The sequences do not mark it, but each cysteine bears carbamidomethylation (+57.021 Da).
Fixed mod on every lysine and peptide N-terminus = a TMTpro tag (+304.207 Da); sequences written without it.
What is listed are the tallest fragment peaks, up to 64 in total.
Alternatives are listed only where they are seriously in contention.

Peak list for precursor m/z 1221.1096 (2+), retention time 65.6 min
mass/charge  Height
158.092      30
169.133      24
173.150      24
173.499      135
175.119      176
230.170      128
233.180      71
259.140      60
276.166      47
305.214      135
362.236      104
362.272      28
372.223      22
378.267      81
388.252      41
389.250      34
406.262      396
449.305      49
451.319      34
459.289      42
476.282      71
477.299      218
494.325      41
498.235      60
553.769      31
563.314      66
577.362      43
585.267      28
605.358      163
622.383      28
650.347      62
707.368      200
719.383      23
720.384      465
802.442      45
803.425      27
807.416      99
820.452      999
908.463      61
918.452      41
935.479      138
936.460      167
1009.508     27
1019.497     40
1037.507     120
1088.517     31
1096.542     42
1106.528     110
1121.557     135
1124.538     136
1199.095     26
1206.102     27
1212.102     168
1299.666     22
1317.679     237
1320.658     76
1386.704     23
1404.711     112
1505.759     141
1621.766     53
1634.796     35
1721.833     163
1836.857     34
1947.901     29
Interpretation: TAQDSETSPVWDLGSSSLTR, probability 99%
Theoretical neutral mass: 2440.2043 Da; Mass error: +0.2 ppm; Intensity explained: 87%; Backbone bonds with an ion: 18 of 19; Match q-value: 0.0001
Fragment matches: 158.092 -> y1-NH3; 175.119 -> y1; 259.140 -> y2-NH3; 276.166 -> y2; 305.214 -> whole tag; 372.223 -> y3-NH3; 378.267 -> a1; 389.250 -> y3; 406.262 -> b1; 449.305 -> a2; 459.289 -> b2-H2O; 476.282 -> y4; 477.299 -> b2; 498.235 -> PVWD internal; 563.314 -> y5; 577.362 -> a3; 605.358 -> b3; 650.347 -> y6; 707.368 -> y7; 720.384 -> b4; 802.442 -> y8-H2O; 803.425 -> y8-NH3; 807.416 -> b5; 820.452 -> y8; 908.463 -> a6; 918.452 -> b6-H2O; 935.479 -> y9; 936.460 -> b6; 1009.508 -> a7; 1019.497 -> b7-H2O; 1037.507 -> b7; 1096.542 -> a8; 1106.528 -> b8-H2O; 1121.557 -> y10; 1124.538 -> b8; 1212.102 -> p-H2O++; 1299.666 -> y12-H2O; 1317.679 -> y12; 1320.658 -> b10; 1386.704 -> y13-H2O; 1404.711 -> y13; 1505.759 -> y14; 1621.766 -> b12; 1634.796 -> y15; 1721.833 -> y16; 1836.857 -> y17

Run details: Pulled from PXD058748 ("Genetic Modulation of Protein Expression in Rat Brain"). Biological source: Rattus norvegicus. Sample details: material: whole brain. Proteins were proteolysed with trypsin. The instrument was Orbitrap Fusion, and the fragmentation method was HCD.